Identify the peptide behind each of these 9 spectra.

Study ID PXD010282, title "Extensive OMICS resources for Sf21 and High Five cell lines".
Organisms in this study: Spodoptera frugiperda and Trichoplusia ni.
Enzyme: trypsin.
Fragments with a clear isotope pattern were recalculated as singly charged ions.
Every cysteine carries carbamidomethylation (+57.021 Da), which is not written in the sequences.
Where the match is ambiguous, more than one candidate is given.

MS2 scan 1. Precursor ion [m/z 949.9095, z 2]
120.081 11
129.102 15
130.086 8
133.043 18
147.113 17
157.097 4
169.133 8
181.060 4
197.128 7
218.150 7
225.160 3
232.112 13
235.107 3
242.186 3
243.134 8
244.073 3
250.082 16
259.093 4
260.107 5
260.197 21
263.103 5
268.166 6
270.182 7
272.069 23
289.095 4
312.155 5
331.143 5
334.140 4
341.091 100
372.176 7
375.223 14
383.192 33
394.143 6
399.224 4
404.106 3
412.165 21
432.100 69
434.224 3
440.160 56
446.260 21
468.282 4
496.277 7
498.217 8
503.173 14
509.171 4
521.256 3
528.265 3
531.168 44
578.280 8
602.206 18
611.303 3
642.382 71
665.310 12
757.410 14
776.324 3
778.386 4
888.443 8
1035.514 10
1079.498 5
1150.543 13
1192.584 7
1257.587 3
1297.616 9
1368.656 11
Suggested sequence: (pyro)-QCCVAFDFMDPVADLK
Est. probability: 99%
Formula: C83H123N19O26S3
Theoretical neutral mass: 1897.8049 Da
Explained intensity: 64%
Cleavages seen: 13 of 15
Residues the ladder does not order: Q1-C2, P11-V12
Peak annotations: 120.081 is imm(F) | 129.102 is y1-H2O | 130.086 is y1-NH3 | 133.043 is imm(C(cam)) | 147.113 is y1 | 169.133 is internal-PV-CO | 197.128 is internal-PV | 232.112 is internal-CV-CO | 235.107 is internal-FD-CO | 242.186 is y2-H2O | 244.073 is a2 | 260.107 is internal-CV | 260.197 is y2 | 263.103 is internal-FD | 268.166 is internal-PVA | 272.069 is b2 | 312.155 is internal-DPV | 331.143 is internal-CVA | 334.140 is internal-AFD | 375.223 is y3 | 383.192 is internal-DPVA | 394.143 is internal-DFM | 399.224 is internal-VADL | 404.106 is a3 | 432.100 is b3 | 446.260 is y4 | 496.277 is internal-PVADL | 503.173 is a4 | 509.171 is internal-DFMD | 531.168 is b4 | 602.206 is b5 | 642.382 is y6 | 757.410 is y7 | 888.443 is y8 | 1035.514 is y9 | 1150.543 is y10 | 1297.616 is y11 | 1368.656 is y12

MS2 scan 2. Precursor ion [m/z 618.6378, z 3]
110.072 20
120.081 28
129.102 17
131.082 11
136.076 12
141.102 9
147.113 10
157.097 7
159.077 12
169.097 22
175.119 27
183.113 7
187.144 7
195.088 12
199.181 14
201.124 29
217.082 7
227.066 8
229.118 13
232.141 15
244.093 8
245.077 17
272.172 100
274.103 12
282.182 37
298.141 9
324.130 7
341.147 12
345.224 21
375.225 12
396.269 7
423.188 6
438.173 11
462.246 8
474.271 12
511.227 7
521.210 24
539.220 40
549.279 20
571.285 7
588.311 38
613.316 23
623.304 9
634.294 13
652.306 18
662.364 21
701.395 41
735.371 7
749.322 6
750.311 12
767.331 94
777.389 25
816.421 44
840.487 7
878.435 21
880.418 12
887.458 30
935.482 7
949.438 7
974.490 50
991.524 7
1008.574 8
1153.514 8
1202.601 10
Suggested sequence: HGENTLDISADLNELGR
Est. probability: 99%
Formula: C76H124N24O30
Theoretical neutral mass: 1852.8915 Da
Explained intensity: 57%
Cleavages seen: 15 of 16
Residues the ladder does not order: H1-G2
Peak annotations: 110.072 is imm(H) | 131.082 is internal-SA-CO | 159.077 is internal-SA | 175.119 is y1 | 183.113 is internal-IS-H2O | 195.088 is b2 | 201.124 is internal-IS | 229.118 is internal-LD | 232.141 is y2 | 244.093 is internal-EN | 274.103 is internal-SAD | 324.130 is b3 | 345.224 is y3 | 438.173 is b4 | 474.271 is y4 | 511.227 is a5 | 521.210 is b5-H2O | 539.220 is b5 | 571.285 is y5-NH3 | 588.311 is y5 | 634.294 is b6-H2O | 652.306 is b6 | 701.395 is y6 | 749.322 is b7-H2O | 750.311 is b7-NH3 | 767.331 is b7 | 816.421 is y7 | 880.418 is b8 | 887.458 is y8 | 949.438 is b9-H2O | 974.490 is y9 | 1153.514 is b11 | 1202.601 is y11

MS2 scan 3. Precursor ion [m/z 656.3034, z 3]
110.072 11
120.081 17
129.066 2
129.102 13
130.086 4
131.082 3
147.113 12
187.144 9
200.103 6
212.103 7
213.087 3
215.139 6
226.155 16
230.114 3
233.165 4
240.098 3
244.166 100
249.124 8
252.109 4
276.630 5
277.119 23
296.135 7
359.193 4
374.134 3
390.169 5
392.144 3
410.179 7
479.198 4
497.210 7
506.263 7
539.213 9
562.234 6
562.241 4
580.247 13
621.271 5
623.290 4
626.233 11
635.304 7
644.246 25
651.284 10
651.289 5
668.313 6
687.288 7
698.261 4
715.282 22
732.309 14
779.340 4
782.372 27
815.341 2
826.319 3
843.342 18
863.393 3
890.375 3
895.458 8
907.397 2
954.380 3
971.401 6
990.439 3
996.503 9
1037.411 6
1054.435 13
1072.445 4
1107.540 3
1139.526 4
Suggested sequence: SAHNSM(ox)AQQTIFEFDPK
Est. probability: 99%
Formula: C85H127N23O29S
Theoretical neutral mass: 1965.8891 Da
Explained intensity: 86%
Cleavages seen: 14 of 16
Residues the ladder does not order: S1-H3
Peak annotations: 110.072 is imm(H) | 120.081 is imm(F) | 129.102 is y1-H2O | 130.086 is y1-NH3 | 131.082 is a2 | 147.113 is y1 | 187.144 is internal-TI-CO | 200.103 is internal-AQ | 212.103 is internal-QT-H2O | 213.087 is internal-DP | 215.139 is internal-TI | 226.155 is y2-H2O | 230.114 is internal-QT | 244.166 is y2 | 249.124 is internal-FE-CO | 252.109 is internal-HN | 277.119 is internal-FE | 296.135 is b3 | 359.193 is y3 | 374.134 is internal-EFD-H2O | 392.144 is internal-EFD | 410.179 is b4 | 479.198 is b5-H2O | 497.210 is b5 | 506.263 is y4 | 539.213 is internal-FEFD | 580.247 is b6-CH4SO | 626.233 is b6-H2O | 635.304 is y5 | 644.246 is b6 | 651.284 is b7-CH4SO | 687.288 is a7 | 698.261 is b7-NH3 | 715.282 is b7 | 779.340 is b8-CH4SO | 782.372 is y6 | 815.341 is a8 | 826.319 is b8-NH3 | 843.342 is b8 | 895.458 is y7 | 907.397 is b9-CH4SO | 954.380 is b9-NH3 | 971.401 is b9 | 996.503 is y8 | 1054.435 is b10-H2O | 1072.445 is b10 | 1107.540 is y9-NH3

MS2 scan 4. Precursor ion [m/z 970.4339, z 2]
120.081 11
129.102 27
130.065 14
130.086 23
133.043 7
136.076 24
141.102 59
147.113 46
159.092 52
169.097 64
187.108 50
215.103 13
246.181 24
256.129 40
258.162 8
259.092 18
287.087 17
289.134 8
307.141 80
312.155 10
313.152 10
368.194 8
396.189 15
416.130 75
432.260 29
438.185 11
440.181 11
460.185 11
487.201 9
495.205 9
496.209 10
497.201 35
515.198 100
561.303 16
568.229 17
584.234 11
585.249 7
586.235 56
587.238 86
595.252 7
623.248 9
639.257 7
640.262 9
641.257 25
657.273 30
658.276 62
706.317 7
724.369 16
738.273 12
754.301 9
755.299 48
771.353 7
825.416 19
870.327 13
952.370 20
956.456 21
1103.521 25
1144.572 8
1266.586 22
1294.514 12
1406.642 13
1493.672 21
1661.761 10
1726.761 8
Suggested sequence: DVPASGM(ox)YFMTYEWVK
Est. probability: 99%
Formula: C90H126N18O26S2
Theoretical neutral mass: 1938.8532 Da
Explained intensity: 41%
Cleavages seen: 11 of 15
Residues the ladder does not order: D1-V2, A4-M7
Peak annotations: 120.081 is imm(F) | 129.102 is y1-H2O | 130.086 is y1-NH3 | 136.076 is imm(Y) | 147.113 is y1 | 159.092 is imm(W) | 187.108 is a2 | 215.103 is b2 | 246.181 is y2 | 256.129 is internal-PAS | 312.155 is b3 | 313.152 is internal-PASG | 432.260 is y3 | 460.185 is internal-PASGM(ox) | 515.198 is internal-GM(ox)YF | 561.303 is y4 | 623.248 is internal-PASGM(ox)Y | 724.369 is y5 | 825.416 is y6 | 956.456 is y7 | 1103.521 is y8 | 1266.586 is y9 | 1406.642 is y11-CH4SO | 1493.672 is y12-CH4SO | 1661.761 is y14-CH4SO

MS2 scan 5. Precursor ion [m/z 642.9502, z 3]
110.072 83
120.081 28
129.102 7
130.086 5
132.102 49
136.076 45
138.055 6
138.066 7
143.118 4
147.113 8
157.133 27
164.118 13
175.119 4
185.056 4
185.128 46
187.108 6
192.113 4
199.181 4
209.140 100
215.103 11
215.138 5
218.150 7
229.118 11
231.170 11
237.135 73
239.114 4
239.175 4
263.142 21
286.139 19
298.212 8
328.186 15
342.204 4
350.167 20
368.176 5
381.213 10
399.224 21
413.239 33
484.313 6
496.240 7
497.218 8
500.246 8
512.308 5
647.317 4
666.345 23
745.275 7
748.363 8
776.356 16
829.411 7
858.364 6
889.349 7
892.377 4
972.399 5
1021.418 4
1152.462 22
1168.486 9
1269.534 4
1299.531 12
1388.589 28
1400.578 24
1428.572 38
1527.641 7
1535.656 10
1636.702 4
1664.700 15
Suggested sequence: HVMEYNDLRDDFEML
Est. probability: 99%
Formula: C83H123N21O28S2
Theoretical neutral mass: 1925.8288 Da
Explained intensity: 50%
Cleavages seen: 8 of 14
Residues the ladder does not order: H1-V2, Y5-D7, L8-D11
Peak annotations: 110.072 is imm(H) | 120.081 is imm(F) | 132.102 is y1 | 136.076 is imm(Y) | 209.140 is a2 | 229.118 is internal-DL | 237.135 is b2 | 263.142 is y2 | 350.167 is b3-H2O | 368.176 is b3 | 497.218 is b4 | 500.246 is internal-DLRD | 889.349 is b7 | 1388.589 is b11 | 1535.656 is b12 | 1636.702 is a13 | 1664.700 is b13

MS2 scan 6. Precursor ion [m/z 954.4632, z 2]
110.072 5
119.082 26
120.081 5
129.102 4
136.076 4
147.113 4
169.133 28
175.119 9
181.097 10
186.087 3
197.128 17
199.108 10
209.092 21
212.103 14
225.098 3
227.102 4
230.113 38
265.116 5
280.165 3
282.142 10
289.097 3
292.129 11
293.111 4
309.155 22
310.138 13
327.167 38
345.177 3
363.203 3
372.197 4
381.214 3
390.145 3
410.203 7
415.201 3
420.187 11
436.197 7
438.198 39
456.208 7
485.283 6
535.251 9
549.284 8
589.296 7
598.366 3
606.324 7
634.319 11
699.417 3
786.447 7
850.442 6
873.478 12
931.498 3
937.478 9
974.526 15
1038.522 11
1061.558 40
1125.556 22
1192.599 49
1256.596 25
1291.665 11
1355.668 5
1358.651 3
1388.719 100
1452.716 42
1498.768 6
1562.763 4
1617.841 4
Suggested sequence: EPTQPVMSTSSTILNM(ox)R
Est. probability: 99%
Formula: C78H134N22O29S2
Theoretical neutral mass: 1906.9128 Da
Explained intensity: 69%
Cleavages seen: 11 of 16
Residues the ladder does not order: E1-P2, T3-Q4, S11-I13, N15-M16
Peak annotations: 175.119 is y1 | 199.108 is a2 | 209.092 is b2-H2O | 227.102 is b2 | 309.155 is internal-PTQ-H2O | 310.138 is b3-H2O | 327.167 is internal-PTQ | 372.197 is y3-CH4SO | 415.201 is internal-PVMS | 436.197 is y3 | 438.198 is b4-H2O | 456.208 is b4 | 485.283 is y4-CH4SO | 535.251 is b5-H2O | 549.284 is y4 | 598.366 is y5-CH4SO | 634.319 is b6-H2O | 699.417 is y6-CH4SO | 786.447 is y7-CH4SO | 850.442 is y7 | 873.478 is y8-CH4SO | 937.478 is y8 | 974.526 is y9-CH4SO | 1038.522 is y9 | 1061.558 is y10-CH4SO | 1125.556 is y10 | 1192.599 is y11-CH4SO | 1256.596 is y11 | 1291.665 is y12-CH4SO | 1355.668 is y12 | 1388.719 is y13-CH4SO | 1452.716 is y13 | 1562.763 is y14-H2O

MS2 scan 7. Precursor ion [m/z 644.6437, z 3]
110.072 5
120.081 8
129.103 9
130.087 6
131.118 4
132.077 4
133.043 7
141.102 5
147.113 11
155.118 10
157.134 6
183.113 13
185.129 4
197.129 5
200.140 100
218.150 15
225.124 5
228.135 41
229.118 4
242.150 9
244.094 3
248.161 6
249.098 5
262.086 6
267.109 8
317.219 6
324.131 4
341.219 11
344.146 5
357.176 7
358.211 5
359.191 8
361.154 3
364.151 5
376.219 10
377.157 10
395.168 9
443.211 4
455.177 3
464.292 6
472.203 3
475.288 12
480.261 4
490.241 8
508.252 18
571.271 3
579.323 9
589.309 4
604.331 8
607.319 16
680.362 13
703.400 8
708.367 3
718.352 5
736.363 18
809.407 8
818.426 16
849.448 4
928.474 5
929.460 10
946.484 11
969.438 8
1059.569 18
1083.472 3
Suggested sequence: EHGALVELNCETDFVAK
Est. probability: 99%
Formula: C83H130N22O29S
Theoretical neutral mass: 1930.9095 Da
Explained intensity: 59%
Cleavages seen: 14 of 16
Residues the ladder does not order: E1-H2, T12-D13
Peak annotations: 110.072 is imm(H) | 120.081 is imm(F) | 129.103 is y1-H2O | 130.087 is y1-NH3 | 133.043 is imm(C(cam)) | 147.113 is y1 | 200.140 is y2-H2O | 218.150 is y2 | 242.150 is internal-GAL | 249.098 is b2-H2O | 267.109 is b2 | 317.219 is y3 | 324.131 is b3 | 341.219 is internal-GALV | 357.176 is internal-ELN | 364.151 is internal-TDF | 377.157 is b4-H2O | 395.168 is b4 | 464.292 is y4 | 480.261 is a5 | 490.241 is b5-H2O | 508.252 is b5 | 579.323 is a6 | 589.309 is b6-H2O | 607.319 is b6 | 680.362 is y6 | 708.367 is a7 | 718.352 is b7-H2O | 736.363 is b7 | 809.407 is y7 | 849.448 is b8 | 969.438 is y8 | 1083.472 is y9

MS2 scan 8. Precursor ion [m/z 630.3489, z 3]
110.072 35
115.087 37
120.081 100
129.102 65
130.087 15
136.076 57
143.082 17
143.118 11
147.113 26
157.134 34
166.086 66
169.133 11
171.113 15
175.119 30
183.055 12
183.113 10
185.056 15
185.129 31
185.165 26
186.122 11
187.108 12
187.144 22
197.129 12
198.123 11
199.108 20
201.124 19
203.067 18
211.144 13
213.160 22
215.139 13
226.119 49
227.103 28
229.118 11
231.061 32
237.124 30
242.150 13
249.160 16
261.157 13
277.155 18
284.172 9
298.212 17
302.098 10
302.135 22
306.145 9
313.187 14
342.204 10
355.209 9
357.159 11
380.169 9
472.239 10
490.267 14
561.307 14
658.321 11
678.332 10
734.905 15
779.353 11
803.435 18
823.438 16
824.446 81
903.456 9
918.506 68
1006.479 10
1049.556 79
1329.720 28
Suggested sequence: AALGLSDVLPQPMQLAHK
Est. probability: 90%
Formula: C84H141N23O24S
Theoretical neutral mass: 1888.0241 Da
Explained intensity: 29%
Cleavages seen: 7 of 17
Protein's organism: Spodoptera frugiperda
Residues the ladder does not order: L3-G4, L5-L9, P10-Q11, P12-L15
Peak annotations: 110.072 is imm(H) | 115.087 is a2 | 129.102 is y1-H2O | 130.087 is y1-NH3 | 143.082 is b2 | 147.113 is y1 | 242.150 is internal-ALG | 284.172 is y2 | 302.135 is internal-SDV | 313.187 is b4 | 355.209 is y3 | 357.159 is internal-QPM | 824.446 is y7 | 1049.556 is y9

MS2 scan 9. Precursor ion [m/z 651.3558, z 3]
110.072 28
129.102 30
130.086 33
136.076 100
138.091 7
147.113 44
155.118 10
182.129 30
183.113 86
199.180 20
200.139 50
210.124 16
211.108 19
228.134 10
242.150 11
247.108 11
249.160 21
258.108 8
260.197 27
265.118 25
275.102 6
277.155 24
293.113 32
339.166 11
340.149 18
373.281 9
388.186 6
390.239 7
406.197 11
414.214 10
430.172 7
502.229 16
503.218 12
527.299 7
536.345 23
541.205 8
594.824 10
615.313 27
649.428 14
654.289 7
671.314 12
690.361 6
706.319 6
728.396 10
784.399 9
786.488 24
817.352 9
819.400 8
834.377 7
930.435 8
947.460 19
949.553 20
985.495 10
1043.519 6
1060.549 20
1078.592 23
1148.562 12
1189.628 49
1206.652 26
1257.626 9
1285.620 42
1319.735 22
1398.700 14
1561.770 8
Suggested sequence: QVEYLIQEYHIYLLK
Est. probability: 99%
Formula: C94H142N20O25
Theoretical neutral mass: 1951.0455 Da
Explained intensity: 76%
Cleavages seen: 11 of 14
Protein's organism: Spodoptera frugiperda
Residues the ladder does not order: Q1-V2, E3-L5
Peak annotations: 110.072 is imm(H) | 129.102 is y1-H2O | 130.086 is y1-NH3 | 136.076 is imm(Y) | 147.113 is y1 | 200.139 is a2 | 210.124 is b2-H2O | 211.108 is b2-NH3 | 228.134 is b2 | 242.150 is internal-IQ | 249.160 is internal-YL-CO | 258.108 is internal-QE | 260.197 is y2 | 265.118 is internal-EY-CO | 275.102 is internal-EY-H2O | 277.155 is internal-YL | 293.113 is internal-EY | 339.166 is b3-H2O | 340.149 is b3-NH3 | 373.281 is y3 | 388.186 is internal-EYL-H2O | 390.239 is internal-YLI | 406.197 is internal-EYL | 414.214 is internal-YHI | 430.172 is internal-EYH | 502.229 is b4-H2O | 503.218 is b4-NH3 | 527.299 is internal-HIYL | 536.345 is y4 | 594.824 is y9-H2O^2 | 615.313 is b5-H2O | 649.428 is y5 | 728.396 is b6-H2O | 786.488 is y6 | 949.553 is y7 | 985.495 is b8-H2O | 1078.592 is y8 | 1148.562 is b9-H2O | 1189.628 is y9-NH3 | 1206.652 is y9 | 1285.620 is b10-H2O | 1319.735 is y10 | 1398.700 is b11-H2O | 1561.770 is b12-H2O